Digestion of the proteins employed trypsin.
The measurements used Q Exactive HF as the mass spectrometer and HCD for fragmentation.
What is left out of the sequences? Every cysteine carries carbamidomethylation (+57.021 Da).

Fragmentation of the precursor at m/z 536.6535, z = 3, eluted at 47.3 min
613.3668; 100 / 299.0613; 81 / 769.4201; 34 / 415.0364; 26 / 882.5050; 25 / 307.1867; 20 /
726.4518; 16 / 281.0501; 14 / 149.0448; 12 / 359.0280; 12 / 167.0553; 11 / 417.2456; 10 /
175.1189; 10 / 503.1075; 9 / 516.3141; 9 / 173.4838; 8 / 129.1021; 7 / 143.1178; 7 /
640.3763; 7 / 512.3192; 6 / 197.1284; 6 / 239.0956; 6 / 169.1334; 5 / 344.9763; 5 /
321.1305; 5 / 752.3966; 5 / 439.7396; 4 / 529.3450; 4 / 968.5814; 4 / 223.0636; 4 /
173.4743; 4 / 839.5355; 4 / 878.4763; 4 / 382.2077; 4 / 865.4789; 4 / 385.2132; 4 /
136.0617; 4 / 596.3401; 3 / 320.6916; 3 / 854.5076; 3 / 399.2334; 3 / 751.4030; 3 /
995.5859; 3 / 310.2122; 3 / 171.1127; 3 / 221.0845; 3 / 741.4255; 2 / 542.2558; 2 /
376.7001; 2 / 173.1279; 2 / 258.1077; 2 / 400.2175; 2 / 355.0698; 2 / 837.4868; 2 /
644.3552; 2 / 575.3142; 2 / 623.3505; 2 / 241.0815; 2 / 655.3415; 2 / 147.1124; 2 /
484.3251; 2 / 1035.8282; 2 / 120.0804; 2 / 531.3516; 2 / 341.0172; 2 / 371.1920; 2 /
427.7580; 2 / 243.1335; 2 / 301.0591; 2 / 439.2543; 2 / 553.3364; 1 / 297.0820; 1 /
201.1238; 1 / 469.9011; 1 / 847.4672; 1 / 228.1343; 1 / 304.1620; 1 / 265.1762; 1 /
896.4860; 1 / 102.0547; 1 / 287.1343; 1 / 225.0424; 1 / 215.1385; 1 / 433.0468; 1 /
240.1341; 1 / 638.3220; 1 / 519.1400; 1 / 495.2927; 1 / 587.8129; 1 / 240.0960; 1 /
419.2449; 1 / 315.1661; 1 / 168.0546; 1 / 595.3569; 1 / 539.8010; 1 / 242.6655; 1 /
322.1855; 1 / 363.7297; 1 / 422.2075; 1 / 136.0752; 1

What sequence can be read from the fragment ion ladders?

The precursor at m/z 536.6535 with charge 3+ has a neutral mass of 1606.939 Da.

y series from the C-terminal end, starting value H2O + H+ (19.018):
y1 175.1189: +156.1011 = R
y2 304.1620: +129.0431 = E
y3 417.2456: +113.0836 = L/I
y4 516.3141: +99.0685 = V
y5 613.3668: +97.0527 = P
y6 726.4518: +113.0850 = L/I
y7 839.5355: +113.0837 = L/I
y8 968.5814: +129.0459 = E
Gap from the last y ion to MH+: 639.36 = residues left unassigned

The b series goes from the N-terminus, and its starting value is a proton (1.007):
b(n) 399.2334: +398.2261 = residues left unassigned
b(n) 512.3192: +113.0858 = L/I
b(n) 640.3763: +128.0571 = Q
b(n) 769.4201: +129.0438 = E
b(n) 882.5050: +113.0849 = L/I
b(n) 995.5859: +113.0809 = L/I

The steps fix [gap 398.2261]LQELLPVLER, where a mass stands for residues that they leave open. L = Leu or Ile.

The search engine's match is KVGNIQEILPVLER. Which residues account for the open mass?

398.2261 Da is KVGN, whose residues add up to 398.228.
Total: 1606.941 Da calculated, 1606.939 Da from the precursor.

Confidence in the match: 99%
Peaks accounted for: 175.12: y1 +R; 304.16: y2 +E; 417.25: y3 +L; 516.31: y4 +V; 613.37: y5 +P; 307.19: y5 2+; 726.45: y6 +L; 363.73: y6 2+; 839.54: y7 +I; 968.58: y8 +E; 399.23: b4; 512.32: b5 +I; 640.38: b6 +Q; 320.69: b6 2+; 769.42: b7 +E; 385.21: b7 2+; 882.51: b8 +I; 995.59: b9 +L; 287.13: y2-NH3; 400.22: y3-NH3; 595.36: y5-H2O; 596.34: y5-NH3; 382.21: b4-NH3; 495.29: b5-NH3; 623.35: b6-NH3; 751.40: b7-H2O; 752.40: b7-NH3; 376.70: b7-NH3 2+; 865.48: b8-NH3; 484.33: a5; 741.43: a7; 854.51: a8; 169.13: internal-PV-CO; 197.13: internal-PV; 215.14: internal-EI-CO; 228.13: internal-NI; 240.10: internal-QE-H2O; 243.13: internal-EI; 258.11: internal-QE; 310.21: internal-LPV; 371.19: internal-IQE; 439.25: internal-PVLE; 102.05: imm(E)